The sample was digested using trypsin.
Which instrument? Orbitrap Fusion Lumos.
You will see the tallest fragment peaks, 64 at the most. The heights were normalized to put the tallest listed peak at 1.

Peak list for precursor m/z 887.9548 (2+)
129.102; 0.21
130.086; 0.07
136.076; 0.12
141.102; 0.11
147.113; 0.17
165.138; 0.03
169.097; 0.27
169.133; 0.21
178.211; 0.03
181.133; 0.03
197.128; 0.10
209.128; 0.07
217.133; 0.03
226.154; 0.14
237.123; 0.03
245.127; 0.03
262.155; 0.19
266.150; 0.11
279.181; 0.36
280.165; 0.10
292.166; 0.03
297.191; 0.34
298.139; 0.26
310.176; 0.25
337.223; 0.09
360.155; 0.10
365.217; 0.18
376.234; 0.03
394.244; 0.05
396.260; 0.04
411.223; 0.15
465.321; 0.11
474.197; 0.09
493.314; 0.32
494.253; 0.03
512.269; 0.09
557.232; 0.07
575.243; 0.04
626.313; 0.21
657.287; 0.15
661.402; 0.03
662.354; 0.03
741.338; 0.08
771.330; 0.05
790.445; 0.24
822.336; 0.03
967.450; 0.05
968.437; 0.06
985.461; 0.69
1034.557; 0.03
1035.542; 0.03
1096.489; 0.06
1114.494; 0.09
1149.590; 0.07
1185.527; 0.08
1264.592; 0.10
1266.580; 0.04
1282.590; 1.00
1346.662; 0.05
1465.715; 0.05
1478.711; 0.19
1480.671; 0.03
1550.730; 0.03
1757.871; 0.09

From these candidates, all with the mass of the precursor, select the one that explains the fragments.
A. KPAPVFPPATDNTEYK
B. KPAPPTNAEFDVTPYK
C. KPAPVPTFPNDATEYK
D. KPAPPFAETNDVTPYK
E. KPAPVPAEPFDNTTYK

Pick E, KPAPVPAEPFDNTTYK. A count of matched b and y ions gives 9 for A, 7 for B, 10 for C, 7 for D and 19 for E.

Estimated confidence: 0.99
Fragment matches: 129.102 y1-H2O; 130.086 y1-NH3; 136.076 immonium Y; 141.102 internal-PA-CO; 147.113 y1; 169.097 internal-PA; 169.133 internal-PV-CO; 197.128 internal-PV; 209.128 b2-NH3; 217.133 internal-PF-CO; 226.154 b2; 245.127 internal-PF; 266.150 internal-PAP; 279.181 b3-H2O; 280.165 b3-NH3; 292.166 y2-H2O; 297.191 b3; 298.139 internal-PAE; 310.176 y2; 360.155 internal-PFD; 365.217 internal-PAPV; 376.234 b4-H2O; 394.244 b4; 411.223 y3; 474.197 internal-PFDN; 493.314 b5; 512.269 y4; 575.243 internal-PFDNT; 626.313 y5; 657.287 internal-PAEPFD; 661.402 b7; 741.338 y6; 790.445 b8; 967.450 y8-H2O; 968.437 y8-NH3; 985.461 y8; 1034.557 b10; 1096.489 y9-H2O; 1114.494 y9; 1149.590 b11; 1264.592 y11-H2O; 1282.590 y11; 1346.662 b13-H2O; 1465.715 b14; 1478.711 y13